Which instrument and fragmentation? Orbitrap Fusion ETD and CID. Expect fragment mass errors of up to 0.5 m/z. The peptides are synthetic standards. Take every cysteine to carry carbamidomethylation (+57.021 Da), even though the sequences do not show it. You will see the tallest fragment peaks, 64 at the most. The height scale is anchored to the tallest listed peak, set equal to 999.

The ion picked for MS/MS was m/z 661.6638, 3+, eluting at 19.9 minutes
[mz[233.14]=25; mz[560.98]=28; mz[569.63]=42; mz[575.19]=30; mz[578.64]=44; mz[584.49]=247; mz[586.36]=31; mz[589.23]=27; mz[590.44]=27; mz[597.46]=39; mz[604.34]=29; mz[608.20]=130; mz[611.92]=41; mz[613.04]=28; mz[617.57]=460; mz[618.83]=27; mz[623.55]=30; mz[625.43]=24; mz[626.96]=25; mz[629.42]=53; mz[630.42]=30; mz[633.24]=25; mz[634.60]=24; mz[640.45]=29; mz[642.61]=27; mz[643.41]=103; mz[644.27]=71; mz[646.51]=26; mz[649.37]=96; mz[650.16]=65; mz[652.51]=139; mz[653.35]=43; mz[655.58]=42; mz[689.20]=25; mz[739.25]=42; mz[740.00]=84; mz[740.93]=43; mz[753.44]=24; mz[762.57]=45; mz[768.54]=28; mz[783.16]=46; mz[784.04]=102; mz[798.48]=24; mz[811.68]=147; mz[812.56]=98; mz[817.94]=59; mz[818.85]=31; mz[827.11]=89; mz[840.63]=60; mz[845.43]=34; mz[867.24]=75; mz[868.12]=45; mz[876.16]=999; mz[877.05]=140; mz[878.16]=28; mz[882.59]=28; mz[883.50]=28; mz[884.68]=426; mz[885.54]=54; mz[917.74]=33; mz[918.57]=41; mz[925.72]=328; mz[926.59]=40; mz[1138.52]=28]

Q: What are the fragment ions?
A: 233.14 is y2, 584.49 is b15^3 or y15-NH3^3, 589.23 is b5, 617.57 is b16^3, 629.42 is y6, 762.57 is y13^2, 784.04 is b13^2, 827.11 is y14^2, 840.63 is b14^2, 845.43 is b7, 876.16 is b15^2, 884.68 is y15^2, 925.72 is b16^2, 1138.52 is y10

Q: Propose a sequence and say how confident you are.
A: SKDEEQKPQQRPDLAVD
Confidence in the match: 0.99

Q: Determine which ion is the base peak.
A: The peak at m/z 876.16 is assigned to b15^2, which represents the first 15 residues (SKDEEQKPQQRPDLA), charge 2+.

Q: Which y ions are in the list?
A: y2, y6, y10, y13, y14 and y15.

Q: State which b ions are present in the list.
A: b5, b7, b13, b14, b15 and b16.

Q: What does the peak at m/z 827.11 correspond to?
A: The peak at m/z 827.11 is y14^2: the last 14 residues (EEQKPQQRPDLAVD), charge 2+.